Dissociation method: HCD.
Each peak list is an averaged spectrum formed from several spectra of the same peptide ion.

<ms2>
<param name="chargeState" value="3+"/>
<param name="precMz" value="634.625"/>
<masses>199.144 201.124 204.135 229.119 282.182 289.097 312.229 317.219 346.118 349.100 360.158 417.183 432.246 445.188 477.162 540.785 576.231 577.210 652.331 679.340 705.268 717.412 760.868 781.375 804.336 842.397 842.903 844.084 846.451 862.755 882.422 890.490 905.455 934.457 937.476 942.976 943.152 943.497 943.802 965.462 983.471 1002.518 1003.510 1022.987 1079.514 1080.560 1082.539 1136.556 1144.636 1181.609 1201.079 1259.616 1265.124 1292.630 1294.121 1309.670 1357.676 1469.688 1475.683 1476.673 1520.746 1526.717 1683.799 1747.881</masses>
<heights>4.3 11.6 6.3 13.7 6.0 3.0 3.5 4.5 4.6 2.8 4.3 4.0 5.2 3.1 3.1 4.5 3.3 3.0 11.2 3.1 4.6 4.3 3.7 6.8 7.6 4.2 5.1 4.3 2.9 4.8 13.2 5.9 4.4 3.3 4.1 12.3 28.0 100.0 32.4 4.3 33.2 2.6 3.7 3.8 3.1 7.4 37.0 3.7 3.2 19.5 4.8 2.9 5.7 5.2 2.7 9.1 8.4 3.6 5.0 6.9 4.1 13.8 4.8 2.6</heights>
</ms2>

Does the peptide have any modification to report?
Yes, oxidation on M3 and carbamidomethylation on C5.

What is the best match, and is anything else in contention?
DLM(ox)GC(cam)QVVTTEGYDLGK
P(correct): 0.99
Lower-ranked matches: nothing close

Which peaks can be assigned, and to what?
1082.539 [y10], 983.471 [y9], 1181.609 [y11], 1526.717 [y14], 229.119 [b2], 882.422 [y8], 201.124 [a2], 652.331 [y6], 1309.670 [y12], 781.375 [y7], 204.135 [y2], 432.246 [y4], 1292.630 [y12-NH3], 346.118 [internal GC(cam)Q], 317.219 [y3], 965.462 [y9-H2O], 1469.688 [y13], 445.188 [internal GC(cam)QV]